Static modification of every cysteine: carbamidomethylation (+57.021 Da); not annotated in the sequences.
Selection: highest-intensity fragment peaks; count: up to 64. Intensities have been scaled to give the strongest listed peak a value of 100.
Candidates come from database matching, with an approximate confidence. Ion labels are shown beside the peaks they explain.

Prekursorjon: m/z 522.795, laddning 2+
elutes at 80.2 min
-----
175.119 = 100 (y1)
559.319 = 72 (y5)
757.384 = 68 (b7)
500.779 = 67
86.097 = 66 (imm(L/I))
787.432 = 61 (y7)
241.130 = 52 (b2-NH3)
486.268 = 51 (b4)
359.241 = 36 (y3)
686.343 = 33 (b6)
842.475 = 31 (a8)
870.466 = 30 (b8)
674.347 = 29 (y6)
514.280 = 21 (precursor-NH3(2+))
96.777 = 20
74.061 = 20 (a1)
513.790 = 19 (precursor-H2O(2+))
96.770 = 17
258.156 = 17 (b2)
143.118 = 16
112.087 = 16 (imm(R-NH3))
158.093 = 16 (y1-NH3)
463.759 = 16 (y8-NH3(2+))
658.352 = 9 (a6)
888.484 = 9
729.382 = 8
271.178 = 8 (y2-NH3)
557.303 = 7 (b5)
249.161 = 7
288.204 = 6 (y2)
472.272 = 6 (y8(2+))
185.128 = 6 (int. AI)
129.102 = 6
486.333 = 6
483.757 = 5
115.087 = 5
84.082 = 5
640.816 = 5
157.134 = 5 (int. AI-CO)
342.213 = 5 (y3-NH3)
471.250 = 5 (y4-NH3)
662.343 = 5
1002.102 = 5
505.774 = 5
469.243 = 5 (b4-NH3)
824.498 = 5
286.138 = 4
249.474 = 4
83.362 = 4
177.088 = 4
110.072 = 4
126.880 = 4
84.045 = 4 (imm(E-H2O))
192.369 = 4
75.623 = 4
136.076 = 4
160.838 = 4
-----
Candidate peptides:
1. TRLDAEAIR - very strong, 99%
Modified residues: none; Formula: C43H77N15O15; Theoretical neutral mass: 1043.5724 Da; Matched intensity: 77%; Bond coverage: 8 of 8; Precursor neutral mass: 1043.575 Da; Peptide ends: one end was not made by the enzyme; Order not fixed by the main ion series: none

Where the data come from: Digestion of the proteins employed trypsin. Fragmentation by HCD; spectra measured on Q Exactive.